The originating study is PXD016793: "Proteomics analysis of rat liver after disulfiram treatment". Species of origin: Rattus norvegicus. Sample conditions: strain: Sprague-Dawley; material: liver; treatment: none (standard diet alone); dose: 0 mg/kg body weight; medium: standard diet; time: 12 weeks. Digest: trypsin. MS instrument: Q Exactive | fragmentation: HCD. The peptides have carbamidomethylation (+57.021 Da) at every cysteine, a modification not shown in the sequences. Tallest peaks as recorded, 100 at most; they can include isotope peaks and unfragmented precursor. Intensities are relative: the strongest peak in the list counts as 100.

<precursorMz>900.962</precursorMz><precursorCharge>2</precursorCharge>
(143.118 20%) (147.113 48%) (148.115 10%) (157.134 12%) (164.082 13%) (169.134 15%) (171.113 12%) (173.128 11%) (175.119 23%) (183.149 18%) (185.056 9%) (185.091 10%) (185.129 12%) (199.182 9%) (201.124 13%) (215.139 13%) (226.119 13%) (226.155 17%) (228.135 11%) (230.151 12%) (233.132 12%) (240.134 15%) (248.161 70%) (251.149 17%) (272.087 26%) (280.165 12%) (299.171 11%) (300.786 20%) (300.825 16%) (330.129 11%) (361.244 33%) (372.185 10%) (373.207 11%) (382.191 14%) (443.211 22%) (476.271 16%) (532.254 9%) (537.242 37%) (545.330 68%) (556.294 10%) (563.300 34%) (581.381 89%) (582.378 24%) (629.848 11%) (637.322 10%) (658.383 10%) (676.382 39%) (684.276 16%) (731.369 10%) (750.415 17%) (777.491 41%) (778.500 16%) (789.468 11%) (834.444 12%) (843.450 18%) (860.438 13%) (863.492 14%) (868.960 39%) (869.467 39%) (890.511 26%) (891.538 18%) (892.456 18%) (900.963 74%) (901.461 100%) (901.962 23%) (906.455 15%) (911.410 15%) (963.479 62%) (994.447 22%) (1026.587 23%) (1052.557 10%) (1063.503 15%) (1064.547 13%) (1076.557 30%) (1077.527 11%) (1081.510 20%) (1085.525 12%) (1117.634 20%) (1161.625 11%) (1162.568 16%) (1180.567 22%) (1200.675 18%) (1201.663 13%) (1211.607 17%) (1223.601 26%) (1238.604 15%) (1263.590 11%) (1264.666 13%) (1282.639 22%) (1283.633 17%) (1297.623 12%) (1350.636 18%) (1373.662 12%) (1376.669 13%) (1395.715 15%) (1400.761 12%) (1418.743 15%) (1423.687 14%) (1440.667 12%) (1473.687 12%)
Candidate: N[+0.9840]GGLGHM[+15.9949]NITLLSDLTK (near certain)
Elemental formula: C76H129N21O27S
Monoisotopic mass: 1799.9087 Da
Explained intensity: 40%
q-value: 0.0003
Species: Rattus norvegicus
Measured neutral mass: 1799.909 Da
Interpreted peaks:
y1	147.113
y1 M+1	148.115
internal GGL	228.135
y2-H2O	230.151
y2	248.161
y3	361.244
y4	476.271
b6	537.242
y5	563.300
y6-H2O	658.383
y6	676.382
b7	684.276
y7	789.468
y16-H2O^2+	834.444
y16^2+	843.450
prec-CH4SO^2+	868.960
prec-CH4SO^2+ M+1	869.467
y8	890.511
prec-NH3^2+	892.456
prec^2+	900.963
prec^2+ M+1	901.461
prec^2+ M+2	901.962
b9	911.410
b10-H2O	994.447
y10	1117.634
y11-CH4SO	1200.675
b12	1238.604
y11	1264.666
b14-CH4SO	1376.669
b14	1440.667